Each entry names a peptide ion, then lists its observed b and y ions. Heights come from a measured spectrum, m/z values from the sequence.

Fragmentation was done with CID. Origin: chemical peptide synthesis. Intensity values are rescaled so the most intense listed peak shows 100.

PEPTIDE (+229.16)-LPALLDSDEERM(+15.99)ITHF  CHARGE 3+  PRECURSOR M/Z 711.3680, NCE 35
303.145 20 y2
343.254 15 b1
404.193 10 y3
410.710 5 y6(2+)
511.344 10 b3
517.277 10 y4
539.753 10 y8(2+)
597.266 10 y9(2+)
624.428 40 b4
640.782 55 y10(2+)
664.312 10 y5
698.296 10 y11(2+)
734.896 15 b11(2+)
737.512 5 b5
808.414 20 b12(2+)
811.380 10 y13(2+)
846.898 5 y14(2+)
852.539 45 b6
864.956 55 b13(2+)
895.425 20 y15(2+)
915.479 100 b14(2+)
1054.598 15 b8

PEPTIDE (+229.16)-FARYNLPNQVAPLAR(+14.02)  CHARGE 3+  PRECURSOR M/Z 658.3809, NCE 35
189.135 3 y1
235.658 1 y4(2+)
260.172 1 y2
302.692 6 b3(2+)
373.256 1 y3
377.239 6 b1
384.740 1 y7(2+)
441.761 13 y8(2+)
448.276 4 b2
470.309 24 y4
490.288 8 y9(2+)
497.787 19 b6(2+)
541.346 44 y5
546.314 6 b7(2+)
546.830 7 y10(2+)
603.851 27 y11(2+)
604.377 10 b3
640.414 36 y6
667.364 35 b9(2+)
716.899 30 b10(2+)
752.417 100 b11(2+)
763.434 2 y13(2+)
767.440 1 b4
768.473 17 y7
798.952 10 y14(2+)
800.943 5 b12(2+)
857.486 34 b13(2+)
881.483 6 b5
882.516 13 y8
893.004 34 b14(2+)
979.568 35 y9
994.567 14 b6
1092.652 3 y10
1205.663 3 b8
1206.695 3 y11
1333.721 1 b9
1369.759 1 y12
1432.790 1 b10
1503.827 3 b11

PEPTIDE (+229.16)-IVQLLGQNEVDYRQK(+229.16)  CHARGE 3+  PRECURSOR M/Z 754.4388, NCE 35
330.721 2 y3(2+)
343.254 15 b1
376.276 11 y1
412.253 100 y4(2+)
442.323 11 b2
469.766 3 y5(2+)
504.334 13 y2
519.301 13 y6(2+)
570.381 20 b3
583.822 2 y7(2+)
640.843 6 y8(2+)
660.435 2 y3
683.465 25 b4
704.873 2 y9(2+)
733.383 21 y10(2+)
789.925 23 y11(2+)
796.549 21 b5
823.499 19 y4
846.468 21 y12(2+)
853.571 7 b6
879.491 12 b13(2+)
910.497 19 y13(2+)
938.526 6 y5
943.520 5 b14(2+)
960.031 56 y14(2+)
981.629 7 b7
1037.594 4 y6
1095.672 2 b8
1166.637 2 y7
1224.715 7 b9
1280.680 3 y8
1323.783 3 b10
1438.810 27 b11
1465.760 4 y10
1578.844 1 y11

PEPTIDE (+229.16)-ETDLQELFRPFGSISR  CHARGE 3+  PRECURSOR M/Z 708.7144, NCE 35
359.213 4 b1
382.208 1 y7(2+)
460.260 3 b2
462.267 1 y4
519.289 3 y5
575.287 58 b3
590.335 22 y10(2+)
654.857 2 y11(2+)
666.357 3 y6
681.367 28 b9(2+)
688.371 10 b4
763.410 38 y7
775.428 100 y13(2+)
803.427 3 b11(2+)
816.430 9 b5
831.938 3 b12(2+)
832.941 5 y14(2+)
875.454 19 b13(2+)
883.465 15 y15(2+)
919.511 1 y8
931.996 16 b14(2+)
945.473 25 b6
975.512 37 b15(2+)
1058.557 6 b7
1205.625 2 b8

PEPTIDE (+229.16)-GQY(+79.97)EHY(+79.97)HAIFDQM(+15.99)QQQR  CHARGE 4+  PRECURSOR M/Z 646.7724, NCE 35
280.151 2 y4(2+)
303.178 13 y2
353.669 7 y5(2+)
415.250 1 b2
417.698 10 y6(2+)
431.236 25 y3
435.495 4 b7(3+)
459.174 9 b8(3+)
462.694 2 b5(2+)
473.226 1 y11(3+)
475.211 6 y7(2+)
496.869 24 b9(3+)
545.891 18 b10(3+)
548.746 27 y8(2+)
554.236 1 y12(3+)
559.295 47 y4
584.209 93 b6(2+)
599.922 3 y13(3+)
605.288 4 y9(2+)
626.920 100 b12(3+)
640.806 3 y10(2+)
652.739 7 b7(2+)
658.280 1 b3
675.932 57 b13(3+)
688.257 38 b8(2+)
706.330 25 y5
709.336 3 y11(2+)
718.618 37 b14(3+)
744.799 97 b9(2+)
761.304 32 b15(3+)
766.633 2 y16(3+)
787.323 2 b4
803.990 43 b16(3+)
818.333 45 b10(2+)
830.851 2 y12(2+)
834.389 12 y6
875.847 64 b11(2+)
924.381 1 b5
939.876 35 b12(2+)
949.416 11 y7
963.901 1 y14(2+)
1013.394 10 b13(2+)
1077.423 4 b14(2+)
1096.484 4 y8

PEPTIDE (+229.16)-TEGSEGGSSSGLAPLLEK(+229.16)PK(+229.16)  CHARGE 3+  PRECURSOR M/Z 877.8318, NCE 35
331.218 3 b1
376.276 10 y1
415.797 18 y3(2+)
460.260 10 b2
473.328 49 y2
480.318 5 y4(2+)
517.282 4 b3
536.860 17 y5(2+)
593.402 2 y6(2+)
604.314 6 b4
641.929 100 y7(2+)
677.447 28 y8(2+)
733.357 20 b5
733.989 11 y9(2+)
762.500 9 y10(2+)
790.378 7 b6
806.016 7 y11(2+)
830.586 15 y3
847.399 14 b7
849.532 7 y12(2+)
893.048 2 y13(2+)
921.559 2 y14(2+)
934.432 10 b8
950.069 18 y15(2+)
959.629 21 y4
1014.591 4 y16(2+)
1021.464 5 b9
1058.107 4 y17(2+)
1072.713 14 y5
1080.083 77 b18(2+)
1086.617 16 y18(2+)
1108.496 6 b10
1128.610 4 b19(2+)
1151.139 5 y19(2+)
1165.517 22 b11
1185.797 5 y6
1278.601 17 b12
1282.850 55 y7
1349.638 36 b13
1353.887 7 y8
1559.775 3 b15
1672.859 2 b16
1801.902 4 b17

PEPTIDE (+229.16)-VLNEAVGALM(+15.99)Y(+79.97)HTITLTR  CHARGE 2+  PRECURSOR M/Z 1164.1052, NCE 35
329.239 6 b1
389.251 6 y3
442.323 34 b2
490.298 35 y4
556.366 32 b3
603.382 22 y5
616.281 5 y9(2+)
672.823 9 y10(2+)
685.408 54 b4
704.430 22 y6
708.341 10 y11(2+)
736.852 3 y12(2+)
756.445 78 b5
786.386 18 y13(2+)
812.394 12 b12(2+)
821.905 10 y14(2+)
841.489 25 y7
855.514 100 b6
862.918 19 b13(2+)
886.426 37 y15(2+)
912.535 47 b7
919.460 13 b14(2+)
943.448 24 y16(2+)
983.572 64 b8
999.990 55 y17(2+)
1026.526 23 b16(2+)
1077.049 39 b17(2+)
1084.519 93 y8
1096.656 98 b9
1231.554 17 y9
1243.692 18 b10
1344.638 35 y10
1415.675 21 y11
1472.697 80 y12
1486.721 14 b11
1571.765 23 y13
1623.780 9 b12
1642.802 28 y14
1724.828 6 b13
1771.845 3 y15
1837.912 21 b14
1885.888 10 y16
1998.972 9 y17

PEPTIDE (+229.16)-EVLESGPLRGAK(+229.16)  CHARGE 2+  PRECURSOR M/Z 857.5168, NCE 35
359.213 25 b1
376.276 15 y1
447.313 2 y2
458.281 25 b2
464.301 2 y7(2+)
504.334 27 y3
507.816 27 y8(2+)
571.365 25 b3
572.338 5 y9(2+)
605.853 5 b9(2+)
628.880 5 y10(2+)
634.364 2 b10(2+)
660.435 5 y4
669.883 8 b11(2+)
678.414 100 y11(2+)
700.408 55 b4
787.440 15 b5
844.461 5 b6
870.572 10 y6
927.594 20 y7
1014.626 67 y8
1054.598 5 b8
1143.668 25 y9
1210.699 18 b9
1256.752 32 y10
1338.758 12 b11
1355.821 20 y11

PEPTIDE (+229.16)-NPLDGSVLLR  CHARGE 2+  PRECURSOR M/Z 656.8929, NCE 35
344.213 37 b1
401.287 1 y3
441.266 2 b2
500.355 1 y4
554.350 6 b3
644.409 100 y6
669.377 81 b4
726.398 1 b5
759.436 5 y7
813.430 5 b6
872.520 2 y8
912.499 11 b7
969.573 57 y9
1025.583 11 b8
1138.667 8 b9

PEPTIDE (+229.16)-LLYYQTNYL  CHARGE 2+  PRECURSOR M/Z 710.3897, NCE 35
295.165 29 y2
456.338 29 b2
510.256 29 y4
619.402 57 b3
638.314 29 y5
782.465 43 b4
801.378 43 y6
910.524 86 b5
964.441 14 y7
1011.571 43 b6
1125.614 100 b7

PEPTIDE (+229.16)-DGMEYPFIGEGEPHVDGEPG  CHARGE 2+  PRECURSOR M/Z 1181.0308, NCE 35
345.197 1 b1
533.259 3 b3
662.302 14 b4
807.363 12 y8
825.365 23 b5
894.909 27 b14(2+)
922.418 2 b6
944.443 17 b15(2+)
993.427 5 y10
1001.956 36 b16(2+)
1030.467 11 b17(2+)
1069.486 15 b7
1094.988 100 b18(2+)
1143.515 1 b19(2+)
1182.570 6 b8
1239.592 3 b9
1292.575 2 y13
1368.634 11 b10
1425.656 3 b11
1536.697 10 y15
1554.698 44 b12
1651.751 1 b13
1699.760 3 y16
1788.810 2 b14

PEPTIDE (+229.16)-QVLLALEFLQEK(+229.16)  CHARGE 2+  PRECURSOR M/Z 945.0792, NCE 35
358.229 44 b1
376.276 28 y1
457.297 56 b2
505.318 21 y2
570.381 82 b3
633.377 33 y3
683.465 87 b4
716.934 2 y10(2+)
746.461 34 y4
754.502 92 b5
766.469 1 y11(2+)
867.586 56 b6
893.529 66 y5
996.629 60 b7
1022.572 68 y6
1135.656 72 y7
1143.698 36 b8
1206.693 100 y8
1256.782 21 b9
1319.777 55 y9
1384.840 10 b10
1432.861 43 y10
1513.883 14 b11
1531.930 32 y11

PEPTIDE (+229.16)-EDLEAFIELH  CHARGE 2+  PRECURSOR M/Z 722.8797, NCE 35
269.161 16 y2
359.213 3 b1
398.203 12 y3
474.240 22 b2
511.287 10 y4
543.777 9 y9(2+)
587.324 10 b3
658.356 16 y5
716.366 16 b4
729.393 2 y6
787.404 43 b5
858.436 3 y7
934.472 68 b6
971.520 14 y8
1047.556 33 b7
1086.547 11 y9
1176.599 73 b8
1289.683 100 b9